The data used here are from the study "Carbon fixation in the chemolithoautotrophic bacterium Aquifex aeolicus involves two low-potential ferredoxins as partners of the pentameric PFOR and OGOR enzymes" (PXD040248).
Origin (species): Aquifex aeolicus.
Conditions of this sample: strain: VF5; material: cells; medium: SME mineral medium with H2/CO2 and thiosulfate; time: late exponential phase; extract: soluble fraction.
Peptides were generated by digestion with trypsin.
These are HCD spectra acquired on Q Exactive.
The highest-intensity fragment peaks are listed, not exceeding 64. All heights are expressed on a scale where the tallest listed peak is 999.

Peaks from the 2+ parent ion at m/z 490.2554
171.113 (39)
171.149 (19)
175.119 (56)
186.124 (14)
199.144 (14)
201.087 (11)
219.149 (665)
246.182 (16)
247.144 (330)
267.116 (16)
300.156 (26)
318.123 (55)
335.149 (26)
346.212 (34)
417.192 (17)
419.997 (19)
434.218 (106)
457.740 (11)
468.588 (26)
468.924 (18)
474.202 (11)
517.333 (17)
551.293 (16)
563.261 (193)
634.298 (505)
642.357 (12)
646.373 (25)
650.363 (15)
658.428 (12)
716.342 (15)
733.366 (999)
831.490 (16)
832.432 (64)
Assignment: FVVAEVC[Carbamidomethyl]R
Estimated confidence: 99%
Share of listed intensity explained: 93%
Bonds covered: 7 of 7
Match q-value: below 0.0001
Measured neutral mass: 978.496 Da
Order not shown by the fragments: none
Ions assigned: y_1 (175.119), y_2 (335.149), y_3 (434.218), y_4 (563.261), y_5 (634.298), y_6 (733.366), y_7 (832.432), b_2 (247.144), b_3 (346.212), y_2-NH3 (318.123), y_3-NH3 (417.192), y_6-NH3 (716.342), a_2 (219.149), int. VA (171.113), int. VV-CO (171.149), int. VV (199.144), int. AE (201.087), int. VAE (300.156)